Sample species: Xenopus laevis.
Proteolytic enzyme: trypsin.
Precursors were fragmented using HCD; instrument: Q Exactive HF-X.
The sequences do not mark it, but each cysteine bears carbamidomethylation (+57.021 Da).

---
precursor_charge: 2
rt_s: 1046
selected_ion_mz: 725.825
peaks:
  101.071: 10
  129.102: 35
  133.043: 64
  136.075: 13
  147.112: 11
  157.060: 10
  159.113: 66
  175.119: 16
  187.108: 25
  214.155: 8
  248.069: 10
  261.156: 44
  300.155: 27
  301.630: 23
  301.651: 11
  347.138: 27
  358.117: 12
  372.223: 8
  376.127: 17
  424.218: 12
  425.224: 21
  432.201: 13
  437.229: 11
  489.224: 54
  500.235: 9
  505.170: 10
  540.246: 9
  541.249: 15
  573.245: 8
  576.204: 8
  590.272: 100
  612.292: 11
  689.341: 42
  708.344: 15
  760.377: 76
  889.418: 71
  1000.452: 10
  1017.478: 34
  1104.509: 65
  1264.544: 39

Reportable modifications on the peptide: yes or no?
No, there is none to report.

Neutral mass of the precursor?
That works out to 1449.635 Da: (m/z − 1.00728) × 2.

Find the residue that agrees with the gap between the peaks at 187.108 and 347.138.
For a gap of 160.030, the match is cysteine (C) with carbamidomethylation, with residue mass 160.031.

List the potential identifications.
SVCSQEAVTGPCR
Confidence in the match: high

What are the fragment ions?
175.12 y1+
432.20 y3+
489.22 y4+
590.27 y5+
689.34 y6+
760.38 y7+
889.42 y8+
1017.48 y9+
1104.51 y10+
1264.54 y11+
187.11 b2+
347.14 b3+
573.25 y5-NH3+
1000.45 y9-NH3+
500.24 y9-H2O++
159.11 a2+
248.07 int CS
300.16 int EAV
358.12 int CSQ-H2O
376.13 int CSQ
505.17 int CSQE
101.07 immonium Q
133.04 immonium C(cam)

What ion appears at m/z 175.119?
m/z: 175.119 | Ion: y1+ | Description: the last residue (R), charge 1+